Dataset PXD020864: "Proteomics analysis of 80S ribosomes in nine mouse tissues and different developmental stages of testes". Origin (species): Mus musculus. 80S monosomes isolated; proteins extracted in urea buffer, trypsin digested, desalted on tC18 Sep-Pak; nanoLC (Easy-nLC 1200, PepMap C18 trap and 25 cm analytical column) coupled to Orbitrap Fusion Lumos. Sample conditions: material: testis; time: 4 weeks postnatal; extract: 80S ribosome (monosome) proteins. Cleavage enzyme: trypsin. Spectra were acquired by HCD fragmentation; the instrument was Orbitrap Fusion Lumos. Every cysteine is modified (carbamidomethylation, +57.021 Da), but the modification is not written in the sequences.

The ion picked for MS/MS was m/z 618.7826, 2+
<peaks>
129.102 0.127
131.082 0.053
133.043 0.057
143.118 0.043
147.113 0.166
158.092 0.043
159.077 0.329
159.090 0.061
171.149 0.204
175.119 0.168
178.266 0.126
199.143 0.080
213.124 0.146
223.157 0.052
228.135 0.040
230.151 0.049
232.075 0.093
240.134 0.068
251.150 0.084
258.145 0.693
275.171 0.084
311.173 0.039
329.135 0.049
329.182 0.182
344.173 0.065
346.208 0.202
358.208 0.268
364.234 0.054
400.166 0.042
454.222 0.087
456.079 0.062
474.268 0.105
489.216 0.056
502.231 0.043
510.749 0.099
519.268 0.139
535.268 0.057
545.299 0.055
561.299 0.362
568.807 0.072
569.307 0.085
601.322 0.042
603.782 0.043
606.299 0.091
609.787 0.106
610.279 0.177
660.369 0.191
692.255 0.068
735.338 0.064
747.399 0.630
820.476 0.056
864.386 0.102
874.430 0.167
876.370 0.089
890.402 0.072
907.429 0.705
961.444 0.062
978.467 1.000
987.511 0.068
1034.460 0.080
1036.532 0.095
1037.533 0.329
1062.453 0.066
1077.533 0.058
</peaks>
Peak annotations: 158.09 y1-NH3+ | 159.09 imm(W) | 175.12 y1+ | 344.17 y2-NH3+ | 502.23 b4+ | 510.75 y8++ | 535.27 y4+ | 606.30 y5+ | 609.79 parent-H2O++ | 610.28 parent-NH3++ | 735.34 y6+ | 864.39 y7+ | 876.37 b8+ | 1034.46 a9+ | 1062.45 b9+
Peptide call: SEREEASSWR
ID confidence: 90%
Not ruled out: none
PTMs: none; Formula: C50H77N17O20; Error: -2.0 ppm; Intensity explained: 14%; Bond coverage: 7 of 9; Protein: Eukaryotic translation initiation factor 3 subunit A (Eif3a, P23116); Position in protein: 1266-1275; Species: Mus musculus; Precursor neutral mass: 1235.551 Da
Probably co-isolated: TGVACSVSQAQK, 2+, precursor 618.31. Ions: 147.11 y1+ | 159.08 b2+ | 258.15 b3+ | 275.17 y2+ | 329.18 b4+ | 346.21 y3+ | 474.27 y4+ | 489.22 b5+ | 561.30 y5+ | 660.37 y6+ | 747.40 y7+ | 890.40 b9+ | 907.43 y8+ | 961.44 b10+ | 978.47 y9+ | 1077.53 y10+